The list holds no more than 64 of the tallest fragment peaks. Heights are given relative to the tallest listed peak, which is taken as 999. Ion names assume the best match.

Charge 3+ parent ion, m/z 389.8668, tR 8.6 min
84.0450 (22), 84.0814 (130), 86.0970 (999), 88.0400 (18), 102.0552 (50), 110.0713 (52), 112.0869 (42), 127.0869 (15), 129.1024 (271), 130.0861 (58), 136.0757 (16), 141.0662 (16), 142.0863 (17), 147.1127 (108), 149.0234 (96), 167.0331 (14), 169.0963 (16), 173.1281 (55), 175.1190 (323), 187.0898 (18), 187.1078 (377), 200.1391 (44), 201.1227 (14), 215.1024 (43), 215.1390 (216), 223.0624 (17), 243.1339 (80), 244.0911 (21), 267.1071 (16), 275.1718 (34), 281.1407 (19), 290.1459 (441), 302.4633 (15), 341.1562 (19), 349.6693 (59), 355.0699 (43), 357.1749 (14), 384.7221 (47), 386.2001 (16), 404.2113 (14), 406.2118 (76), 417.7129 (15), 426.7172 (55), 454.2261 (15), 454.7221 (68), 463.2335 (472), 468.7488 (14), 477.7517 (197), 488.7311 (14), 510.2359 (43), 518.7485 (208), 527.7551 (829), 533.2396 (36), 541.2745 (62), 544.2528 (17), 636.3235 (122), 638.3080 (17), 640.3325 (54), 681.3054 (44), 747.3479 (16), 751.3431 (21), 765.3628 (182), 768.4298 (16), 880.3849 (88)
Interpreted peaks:
175.1190  y1
290.1459  y2
281.1407  y4^2+
349.6693  y5^2+
406.2118  y6^2+
463.2335  y7^2+
527.7551  y8^2+
243.1339  b2
357.1749  b3
544.2528  y4-NH3
681.3054  y5-NH3
341.1562  y5-NH3^2+
454.2261  y7-H2O^2+
454.7221  y7-NH3^2+
518.7485  y8-H2O^2+
488.7311  b8-NH3^2+
215.1390  a2
244.0911  int. EN
84.0450  imm(E-H2O)
86.0970  imm(L/I)
88.0400  imm(D)
102.0552  imm(E)
110.0713  imm(H)
112.0869  imm(R-NH3)
Best match: IENIHRDDR
Match confidence: very strong
Lower-ranked matches: -
Mods: none | Elemental formula: C47H78N18O17 | Share of listed intensity explained: 63% | Backbone bonds with an ion: 7 of 8 | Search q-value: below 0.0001 | Source protein: Ig-like domain-containing protein (100118902, A0A7M7G251) | Residues: 196-204 | Observed mass: 1166.579 Da | Order not fixed by the main ion series: R6-D7

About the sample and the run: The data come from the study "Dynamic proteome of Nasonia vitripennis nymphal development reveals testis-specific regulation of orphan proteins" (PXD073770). The sample originates from Nasonia vitripennis. Proteomic profiling of heads, legs and testes of Nasonia vitripennis males across four successive pupal stages (white, red-eyed white, bicolor, black nymph), with a focus on testis differentiation. Each tissue and stage was sampled as three independent pools of 64 wasps. The proteins had been digested by trypsin. The instrument in this experiment was Q Exactive HF.